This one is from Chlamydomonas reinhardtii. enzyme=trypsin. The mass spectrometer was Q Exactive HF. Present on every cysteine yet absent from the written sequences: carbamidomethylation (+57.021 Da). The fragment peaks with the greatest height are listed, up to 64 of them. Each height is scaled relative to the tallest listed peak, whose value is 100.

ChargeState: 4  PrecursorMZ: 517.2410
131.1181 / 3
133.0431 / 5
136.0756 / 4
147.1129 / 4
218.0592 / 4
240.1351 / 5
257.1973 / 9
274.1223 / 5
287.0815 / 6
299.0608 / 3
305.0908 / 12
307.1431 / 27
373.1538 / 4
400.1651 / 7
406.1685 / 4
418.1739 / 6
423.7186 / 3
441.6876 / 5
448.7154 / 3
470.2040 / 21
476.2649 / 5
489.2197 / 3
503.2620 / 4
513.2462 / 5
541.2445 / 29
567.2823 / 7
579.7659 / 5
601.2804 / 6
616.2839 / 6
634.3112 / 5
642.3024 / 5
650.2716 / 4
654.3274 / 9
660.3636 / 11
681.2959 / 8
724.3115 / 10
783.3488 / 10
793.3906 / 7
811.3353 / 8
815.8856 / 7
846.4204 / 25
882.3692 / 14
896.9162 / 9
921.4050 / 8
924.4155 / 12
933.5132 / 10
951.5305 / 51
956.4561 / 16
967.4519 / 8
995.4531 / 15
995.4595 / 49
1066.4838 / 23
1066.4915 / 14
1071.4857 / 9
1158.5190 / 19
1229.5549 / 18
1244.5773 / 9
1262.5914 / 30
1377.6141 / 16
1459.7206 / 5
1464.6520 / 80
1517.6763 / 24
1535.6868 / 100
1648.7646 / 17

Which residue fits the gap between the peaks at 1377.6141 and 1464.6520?
The gap equals 87.0379 and corresponds to serine (S), which has a residue mass of 87.0320.

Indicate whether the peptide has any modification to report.
None.

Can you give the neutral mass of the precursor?
By the relation M = (m/z − 1.00728) × 4, M is 2064.935 Da.

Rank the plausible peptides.
ICGSIASDEGRHEIAYCK
Assignment confidence: very strong, 99%
Could also be: n/a

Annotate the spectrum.
- 147.1129: y1
- 307.1431: y2
- 470.2040: y3
- 541.2445: y4
- 654.3274: y5
- 567.2823: y9²⁺
- 1262.5914: y10
- 1377.6141: y11
- 1464.6520: y12
- 1535.6868: y13
- 1648.7646: y14
- 896.9162: y16²⁺
- 274.1223: b2
- 418.1739: b4
- 642.3024: b12²⁺
- 1244.5773: y10-H2O
- 724.3115: y12-NH3²⁺
- 1517.6763: y13-H2O
- 815.8856: y14-H2O²⁺
- 400.1651: b4-H2O
- 513.2462: b5-H2O
- 218.0592: internal CG
- 287.0815: internal CGS-H2O
- 305.0908: internal CGS
- 133.0431: Imm-C(cam)
- 136.0756: Imm-Y

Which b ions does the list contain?
b2, b4 and b12.

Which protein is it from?
Uncharacterized protein (CHLRE_17g701700v5, A8IQB8), residues 252 to 269.